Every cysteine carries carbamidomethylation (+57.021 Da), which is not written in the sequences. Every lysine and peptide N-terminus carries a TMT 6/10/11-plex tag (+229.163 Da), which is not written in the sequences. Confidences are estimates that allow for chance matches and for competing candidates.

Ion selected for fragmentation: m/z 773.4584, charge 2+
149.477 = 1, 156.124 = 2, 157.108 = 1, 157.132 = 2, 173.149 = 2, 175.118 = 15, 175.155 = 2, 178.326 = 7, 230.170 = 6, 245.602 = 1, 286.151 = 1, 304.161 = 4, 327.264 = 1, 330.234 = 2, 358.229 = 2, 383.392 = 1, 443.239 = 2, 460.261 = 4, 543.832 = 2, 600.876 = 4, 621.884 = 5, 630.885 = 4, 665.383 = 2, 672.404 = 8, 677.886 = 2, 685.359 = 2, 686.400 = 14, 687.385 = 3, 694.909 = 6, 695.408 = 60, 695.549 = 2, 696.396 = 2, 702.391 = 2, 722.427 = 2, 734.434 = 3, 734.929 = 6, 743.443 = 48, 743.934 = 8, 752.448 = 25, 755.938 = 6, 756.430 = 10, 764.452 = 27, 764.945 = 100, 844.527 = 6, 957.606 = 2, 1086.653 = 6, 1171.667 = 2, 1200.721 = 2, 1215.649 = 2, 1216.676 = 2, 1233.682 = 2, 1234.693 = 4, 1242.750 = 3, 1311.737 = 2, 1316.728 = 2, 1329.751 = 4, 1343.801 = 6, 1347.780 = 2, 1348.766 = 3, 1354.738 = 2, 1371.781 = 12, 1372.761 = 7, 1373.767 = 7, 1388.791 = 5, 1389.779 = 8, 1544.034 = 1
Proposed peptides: {"QKELERER": "probable, 95%"}
Modified residues: only the fixed ones | Formula: C60[13C]8H118N18[15N]2O20 | Mass error: -1.2 ppm | Intensity explained: 46% | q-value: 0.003 | Taxon: Homo sapiens | Residues whose order the peaks leave open: K2-E3
Fragment ions: 157.108: y1-H2O, 175.118: y1, 230.170: cleaved tag, 286.151: y2-H2O, 304.161: y2, 330.234: a1, 358.229: b1, 443.239: y3-NH3, 460.261: y3, 543.832: b5²⁺, 621.884: b6²⁺, 677.886: b7-NH3²⁺, 685.359: y5-NH3, 686.400: b7²⁺, 702.391: y5, 764.452: prec-H2O²⁺, 764.945: prec-NH3²⁺, 844.527: b3, 957.606: b4, 1086.653: b5, 1171.667: y7-NH3, 1242.750: b6, 1343.801: a7, 1371.781: b7

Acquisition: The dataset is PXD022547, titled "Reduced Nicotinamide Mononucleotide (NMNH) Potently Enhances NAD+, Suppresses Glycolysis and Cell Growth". This sample is of Homo sapiens origin. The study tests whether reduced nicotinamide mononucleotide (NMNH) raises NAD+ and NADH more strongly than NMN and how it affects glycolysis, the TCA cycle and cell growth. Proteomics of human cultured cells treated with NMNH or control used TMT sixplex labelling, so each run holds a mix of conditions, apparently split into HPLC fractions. The sample: material: cultured cells. Proteolysis was carried out with trypsin. Acquisition: HCD on Orbitrap Fusion Lumos.